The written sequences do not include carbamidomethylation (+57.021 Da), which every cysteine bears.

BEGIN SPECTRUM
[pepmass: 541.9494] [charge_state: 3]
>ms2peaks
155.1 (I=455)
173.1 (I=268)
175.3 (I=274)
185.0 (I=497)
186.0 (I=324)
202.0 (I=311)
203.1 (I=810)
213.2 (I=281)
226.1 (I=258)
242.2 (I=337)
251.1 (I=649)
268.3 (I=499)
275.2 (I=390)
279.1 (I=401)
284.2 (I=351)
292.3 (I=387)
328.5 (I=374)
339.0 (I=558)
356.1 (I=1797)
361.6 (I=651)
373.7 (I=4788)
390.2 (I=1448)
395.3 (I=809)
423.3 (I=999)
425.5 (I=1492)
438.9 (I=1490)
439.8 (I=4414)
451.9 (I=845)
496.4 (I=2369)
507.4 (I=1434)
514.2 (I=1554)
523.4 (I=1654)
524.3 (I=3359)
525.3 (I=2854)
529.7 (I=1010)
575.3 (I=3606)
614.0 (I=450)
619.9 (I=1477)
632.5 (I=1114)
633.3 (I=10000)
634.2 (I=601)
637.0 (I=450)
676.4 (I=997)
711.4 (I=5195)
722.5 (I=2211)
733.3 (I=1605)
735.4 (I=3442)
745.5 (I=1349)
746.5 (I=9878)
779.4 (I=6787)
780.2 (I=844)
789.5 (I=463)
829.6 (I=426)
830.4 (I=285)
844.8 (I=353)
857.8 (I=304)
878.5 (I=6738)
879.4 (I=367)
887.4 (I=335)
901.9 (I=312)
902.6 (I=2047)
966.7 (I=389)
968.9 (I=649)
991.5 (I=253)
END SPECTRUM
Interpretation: MAPQFFGVISDYLK(+8) (0.99)
Elemental formula: C71[13C]6H114N14[15N]2O20S
Mass error: +0.4 ppm
Share of listed intensity explained: 67%
Bonds covered: 8 of 13
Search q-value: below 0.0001
Species: Staphylococcus aureus
Neutral mass: 1622.826 Da
Stretches of unproven order: M1-A2, P3-F5, S10-Y12
Assigned peaks:
155.1,y1+
185.0,b2-H2O+
203.1,b2+
268.3,y2+
373.7,y6++
390.2,b7++
423.3,y7++
439.8,b8++
451.9,y8++
496.4,b9++
575.3,b5+
633.3,y5+
634.2,y5+ 13C
711.4,y12++
722.5,b6+
735.4,b13++
746.5,y6+
779.4,b7+
780.2,b7+ 13C
878.5,b8+
879.4,b8+ 13C
902.6,y8+
991.5,b9+

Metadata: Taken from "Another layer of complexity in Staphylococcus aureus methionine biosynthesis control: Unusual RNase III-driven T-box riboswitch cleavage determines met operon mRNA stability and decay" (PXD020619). The origin of the sample is Staphylococcus aureus subsp. aureus str. Newman. Conditions of this sample: strain: Newman; material: cells; medium: chemically defined medium without methionine; treatment: methionine addition after methionine deprivation; dose: 10 mM methionine. The peptides come from proteins digested with trypsin. The fragment scans are low resolution (about ±0.5 m/z).